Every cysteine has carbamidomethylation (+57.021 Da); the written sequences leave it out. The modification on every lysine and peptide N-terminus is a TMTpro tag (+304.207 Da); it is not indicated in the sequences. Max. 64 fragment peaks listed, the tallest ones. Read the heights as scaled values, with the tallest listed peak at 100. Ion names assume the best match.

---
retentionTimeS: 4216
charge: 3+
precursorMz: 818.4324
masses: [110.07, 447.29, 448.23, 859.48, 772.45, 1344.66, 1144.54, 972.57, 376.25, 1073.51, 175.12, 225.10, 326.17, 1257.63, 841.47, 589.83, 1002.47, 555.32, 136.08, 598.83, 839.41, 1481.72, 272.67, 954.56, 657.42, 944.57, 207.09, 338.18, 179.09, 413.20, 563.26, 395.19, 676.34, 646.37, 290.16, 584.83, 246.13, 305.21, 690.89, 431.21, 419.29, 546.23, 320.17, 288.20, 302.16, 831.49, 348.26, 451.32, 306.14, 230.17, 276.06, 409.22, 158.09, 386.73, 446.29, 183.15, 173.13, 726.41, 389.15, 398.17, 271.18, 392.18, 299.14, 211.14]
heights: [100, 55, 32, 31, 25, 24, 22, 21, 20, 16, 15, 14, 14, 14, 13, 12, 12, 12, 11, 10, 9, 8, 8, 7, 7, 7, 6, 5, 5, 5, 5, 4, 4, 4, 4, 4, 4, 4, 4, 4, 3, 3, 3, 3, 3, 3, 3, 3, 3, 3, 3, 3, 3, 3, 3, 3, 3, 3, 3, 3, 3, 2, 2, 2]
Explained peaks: immonium H = 110.07, immonium Y = 136.08, y1-NH3 = 158.09, y1 = 175.12, PL-CO internal = 183.15, HS-H2O internal = 207.09, PL internal = 211.14, HS internal = 225.10, y2-NH3 = 271.18, DC internal = 276.06, y2 = 288.20, intact tag = 305.21, AAY internal = 306.14, SIH-H2O internal = 320.17, PLD internal = 326.17, SIH internal = 338.18, a1 = 348.26, b1 = 376.25, IDC internal = 389.15, YID internal = 392.18, AYY internal = 398.17, HSLA internal = 409.22, PLDS internal = 413.20, a2 = 419.29, y3-NH3 = 431.21, b2 = 447.29, y3 = 448.23, y4-NH3 = 546.23, b8++ = 555.32, y4 = 563.26, b9-H2O++ = 589.83, b9++ = 598.83, b10-H2O++ = 646.37, b4 = 657.42, y5 = 676.34, b11++ = 690.89, b12++ = 726.41, b5 = 772.45, a6 = 831.49, y6 = 839.41, b6-H2O = 841.47, b6 = 859.48, a7 = 944.57, b7-H2O = 954.56, b7 = 972.57, y7 = 1002.47, y8 = 1073.51, y9 = 1144.54, y10 = 1257.63, y11 = 1344.66, y12 = 1481.72
Ranked matches:
1. AAPLDSIHSLAAYYIDCIR | 99%
Modified residues: only the fixed ones | Formula: C104[13C]7H174N26[15N]2O32S | Theoretical neutral mass: 2452.2745 Da | Precursor mass error: +0.3 ppm | Explained intensity: 93% | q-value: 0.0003 | Taxon: Homo sapiens | Measured neutral mass: 2452.275 Da | Residues whose order the peaks leave open: P3-L4

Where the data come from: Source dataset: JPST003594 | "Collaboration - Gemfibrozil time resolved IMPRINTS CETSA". Taxonomy: Homo sapiens. PC3 cells treated with gemfibrozil or DMSO, heat-challenged at several temperatures, soluble proteins digested, TMT16 labelled and pooled per temperature, fractionated offline, analysed on a Q Exactive. Proteins were cut into peptides with trypsin. Instrument used: Q Exactive. Fragmentation used: HCD.